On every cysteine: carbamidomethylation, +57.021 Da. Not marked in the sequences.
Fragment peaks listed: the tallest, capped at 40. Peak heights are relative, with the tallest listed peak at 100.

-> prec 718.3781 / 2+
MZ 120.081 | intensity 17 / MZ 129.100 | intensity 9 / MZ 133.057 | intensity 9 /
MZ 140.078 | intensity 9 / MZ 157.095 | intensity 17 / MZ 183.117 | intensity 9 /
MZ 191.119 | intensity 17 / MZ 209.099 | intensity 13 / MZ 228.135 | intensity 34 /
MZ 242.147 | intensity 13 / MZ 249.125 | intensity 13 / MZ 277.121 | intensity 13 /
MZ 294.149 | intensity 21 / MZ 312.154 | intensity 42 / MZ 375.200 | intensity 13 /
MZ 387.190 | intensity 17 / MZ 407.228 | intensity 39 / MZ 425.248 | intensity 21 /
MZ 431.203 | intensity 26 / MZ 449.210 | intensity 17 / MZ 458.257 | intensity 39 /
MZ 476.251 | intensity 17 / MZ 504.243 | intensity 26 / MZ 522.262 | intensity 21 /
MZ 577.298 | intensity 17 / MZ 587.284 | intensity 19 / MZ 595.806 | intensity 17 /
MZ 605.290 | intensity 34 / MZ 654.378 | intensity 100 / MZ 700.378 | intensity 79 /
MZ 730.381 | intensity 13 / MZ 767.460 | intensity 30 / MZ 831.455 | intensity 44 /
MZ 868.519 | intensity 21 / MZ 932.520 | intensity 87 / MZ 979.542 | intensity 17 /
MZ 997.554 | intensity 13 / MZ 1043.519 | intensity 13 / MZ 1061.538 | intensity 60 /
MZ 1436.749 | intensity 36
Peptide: GVAFETIPVDLM(ox)K - confident, 99%
PTMs: oxidation on M12
Molecular formula: C65H106N14O20S
Theoretical neutral mass: 1434.7429 Da
Matched intensity: 77%
Backbone bonds with an ion: 8 of 12
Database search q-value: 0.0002
Protein: Glutathione S-transferase F9 (GSTF9, O80852)
Location: 24-36
Protein's organism: Arabidopsis thaliana
Neutral mass: 1434.742 Da
Assigned peaks:
MZ 120.081 | intensity 17 | assignment immonium F / MZ 129.100 | intensity 9 | assignment a2 / MZ 133.057 | intensity 9 | assignment ? /
MZ 140.078 | intensity 9 | assignment ? / MZ 157.095 | intensity 17 | assignment b2 / MZ 183.117 | intensity 9 | assignment ? /
MZ 191.119 | intensity 17 | assignment ? / MZ 209.099 | intensity 13 | assignment ? / MZ 228.135 | intensity 34 | assignment b3 /
MZ 242.147 | intensity 13 | assignment ? / MZ 249.125 | intensity 13 | assignment ? / MZ 277.121 | intensity 13 | assignment y2-NH3 /
MZ 294.149 | intensity 21 | assignment y2 / MZ 312.154 | intensity 42 | assignment PVD internal / MZ 375.200 | intensity 13 | assignment b4 /
MZ 387.190 | intensity 17 | assignment ? / MZ 407.228 | intensity 39 | assignment y3 / MZ 425.248 | intensity 21 | assignment ? /
MZ 431.203 | intensity 26 | assignment ? / MZ 449.210 | intensity 17 | assignment ? / MZ 458.257 | intensity 39 | assignment y4-CH4SO /
MZ 476.251 | intensity 17 | assignment a5 / MZ 504.243 | intensity 26 | assignment b5 / MZ 522.262 | intensity 21 | assignment y4 /
MZ 577.298 | intensity 17 | assignment a6 / MZ 587.284 | intensity 19 | assignment b6-H2O / MZ 595.806 | intensity 17 | assignment y10-H2O++ /
MZ 605.290 | intensity 34 | assignment b6 / MZ 654.378 | intensity 100 | assignment y6-CH4SO / MZ 700.378 | intensity 79 | assignment b7-H2O /
MZ 730.381 | intensity 13 | assignment ? / MZ 767.460 | intensity 30 | assignment y7-CH4SO / MZ 831.455 | intensity 44 | assignment y7 /
MZ 868.519 | intensity 21 | assignment ? / MZ 932.520 | intensity 87 | assignment y8 / MZ 979.542 | intensity 17 | assignment ? /
MZ 997.554 | intensity 13 | assignment y9-CH4SO / MZ 1043.519 | intensity 13 | assignment y9-H2O / MZ 1061.538 | intensity 60 | assignment y9 /
MZ 1436.749 | intensity 36 | assignment ?

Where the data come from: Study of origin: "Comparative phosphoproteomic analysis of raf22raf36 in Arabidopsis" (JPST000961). The analysed material came from Arabidopsis thaliana. The digesting enzyme was trypsin. Tandem mass spectra were obtained on TripleTOF 5600.